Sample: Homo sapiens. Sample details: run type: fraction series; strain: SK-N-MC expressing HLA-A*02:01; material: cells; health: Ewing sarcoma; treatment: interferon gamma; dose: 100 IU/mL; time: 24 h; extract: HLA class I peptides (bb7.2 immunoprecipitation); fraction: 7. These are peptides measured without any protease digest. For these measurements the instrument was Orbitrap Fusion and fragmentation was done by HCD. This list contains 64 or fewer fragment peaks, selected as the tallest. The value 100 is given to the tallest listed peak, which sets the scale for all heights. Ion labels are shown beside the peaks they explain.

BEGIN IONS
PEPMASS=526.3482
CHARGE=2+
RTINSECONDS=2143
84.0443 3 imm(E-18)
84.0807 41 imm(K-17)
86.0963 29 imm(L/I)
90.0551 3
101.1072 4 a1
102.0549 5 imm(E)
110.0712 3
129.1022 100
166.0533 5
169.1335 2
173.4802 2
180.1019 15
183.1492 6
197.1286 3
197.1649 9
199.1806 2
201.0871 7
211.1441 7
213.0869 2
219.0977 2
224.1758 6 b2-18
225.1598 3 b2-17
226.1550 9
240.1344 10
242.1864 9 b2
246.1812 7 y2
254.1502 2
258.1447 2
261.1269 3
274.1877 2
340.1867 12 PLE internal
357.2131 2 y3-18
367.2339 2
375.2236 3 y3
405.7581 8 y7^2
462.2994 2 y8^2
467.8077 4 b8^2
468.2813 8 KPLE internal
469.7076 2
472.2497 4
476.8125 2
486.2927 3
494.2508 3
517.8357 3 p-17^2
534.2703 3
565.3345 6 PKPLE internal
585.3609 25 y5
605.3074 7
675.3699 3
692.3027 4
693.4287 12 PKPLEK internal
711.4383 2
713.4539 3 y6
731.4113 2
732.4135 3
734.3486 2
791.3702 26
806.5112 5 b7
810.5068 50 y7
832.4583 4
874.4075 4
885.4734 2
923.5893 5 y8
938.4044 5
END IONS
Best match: KLPKPLEKV, probability 0.99
PTMs: none | Elemental formula: C50H90N12O12 | Calculated mass: 1050.6801 Da | Error: +1.6 ppm | Explained intensity: 47% | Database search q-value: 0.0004 | From protein: G2/mitotic-specific cyclin-B1 (CCNB1, P14635) | Location: 78-86 | Species: Homo sapiens | Neutral mass: 1050.682 Da | Residues whose order the peaks leave open: P5-L6
Probable second peptide in the scan: IM(ox)GEAMERV (2+), giving b2 261.1269, y2 274.1877, y4 534.2703, y5 605.3074, y6 734.3486, y7 791.3702, y8 938.4044